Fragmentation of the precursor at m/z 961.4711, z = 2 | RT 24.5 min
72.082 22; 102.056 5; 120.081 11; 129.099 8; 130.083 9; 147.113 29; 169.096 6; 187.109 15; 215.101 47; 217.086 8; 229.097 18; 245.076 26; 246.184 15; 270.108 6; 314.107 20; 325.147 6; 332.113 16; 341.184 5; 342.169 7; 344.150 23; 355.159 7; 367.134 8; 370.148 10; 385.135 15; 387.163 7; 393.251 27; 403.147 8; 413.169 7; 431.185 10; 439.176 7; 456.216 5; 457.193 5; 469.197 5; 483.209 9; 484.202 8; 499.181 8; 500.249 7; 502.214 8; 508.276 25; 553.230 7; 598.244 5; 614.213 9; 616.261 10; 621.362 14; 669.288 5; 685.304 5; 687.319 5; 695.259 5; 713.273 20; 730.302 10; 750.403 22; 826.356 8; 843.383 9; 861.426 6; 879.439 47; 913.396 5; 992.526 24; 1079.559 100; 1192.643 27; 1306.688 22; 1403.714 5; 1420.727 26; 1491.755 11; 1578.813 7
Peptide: VDESANNLSIEELDFVK
ID confidence: 0.99
Modified residues: none
Elemental formula: C83H132N20O32
Mass error: -2.1 ppm
Cleavage: one end was not made by the enzyme
Order not fixed by the main ion series: V1-D2
Peak assignments: 72.08 is immonium V | 102.06 is immonium E | 120.08 is immonium F | 129.10 is y1-H2O+ | 130.08 is y1-NH3+ | 147.11 is y1+ | 187.11 is a2+ | 215.10 is b2+ | 229.10 is internal-NN | 245.08 is internal-DE | 246.18 is y2+ | 332.11 is internal-DES | 344.15 is b3+ | 387.16 is internal-SANN | 393.25 is y3+ | 403.15 is internal-DESA | 413.17 is b4-H2O+ | 431.19 is b4+ | 484.20 is b5-H2O+ | 502.21 is b5+ | 508.28 is y4+ | 598.24 is b6-H2O+ | 616.26 is b6+ | 621.36 is y5+ | 713.27 is b7-NH3+ | 730.30 is b7+ | 750.40 is y6+ | 826.36 is b8-NH3+ | 843.38 is b8+ | 861.43 is y7-H2O+ | 879.44 is y7+ | 913.40 is b9-NH3+ | 992.53 is y8+ | 1079.56 is y9+ | 1192.64 is y10+ | 1306.69 is y11+ | 1403.71 is y12-NH3+ | 1420.73 is y12+ | 1491.76 is y13+ | 1578.81 is y14+

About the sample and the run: The sample comes from Apis mellifera. Conditions of this sample: material: sperm; time: adult male, 2-3 weeks after emergence; method: MudPIT, strong cation exchange then C18, Agilent QTOF. Digestion protease: trypsin.